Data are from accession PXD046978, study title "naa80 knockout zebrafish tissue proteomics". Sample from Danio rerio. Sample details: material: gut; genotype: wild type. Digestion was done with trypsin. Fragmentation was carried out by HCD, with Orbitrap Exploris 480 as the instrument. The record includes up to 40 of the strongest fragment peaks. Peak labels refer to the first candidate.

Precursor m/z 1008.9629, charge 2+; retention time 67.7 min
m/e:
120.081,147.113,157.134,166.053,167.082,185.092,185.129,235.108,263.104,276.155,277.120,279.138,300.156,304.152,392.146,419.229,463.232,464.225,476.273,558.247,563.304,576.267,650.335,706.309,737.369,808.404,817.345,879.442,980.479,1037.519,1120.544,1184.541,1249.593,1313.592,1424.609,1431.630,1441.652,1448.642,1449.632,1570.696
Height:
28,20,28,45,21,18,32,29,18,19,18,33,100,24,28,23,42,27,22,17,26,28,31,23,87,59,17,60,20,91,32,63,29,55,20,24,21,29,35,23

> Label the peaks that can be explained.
{"147.11": "y1 +K", "276.16": "y2 +E", "476.27": "y4 +SL", "563.30": "y5 +S", "650.34": "y6 +S", "737.37": "y7 +S", "808.40": "y8 +A", "879.44": "y9 +A", "1037.52": "y11 +GT", "1184.54": "y12 +M(ox)", "1313.59": "y13 +E", "1441.65": "y14 +Q", "1570.70": "y15 +E", "185.13": "b2 +AL", "300.16": "b3 +D", "576.27": "b5 +FE", "1120.54": "y12-CH4SO", "1249.59": "y13-CH4SO", "1424.61": "y14-NH3", "157.13": "a2", "235.11": "internal DF-CO", "263.10": "internal DF", "277.12": "internal FE", "392.15": "internal DFE", "120.08": "F immonium"}

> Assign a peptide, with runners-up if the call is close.
ALDFEQEM(ox)GTAASSSSLEK [very high, 99%]

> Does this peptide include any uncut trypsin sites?
Zero missed sites.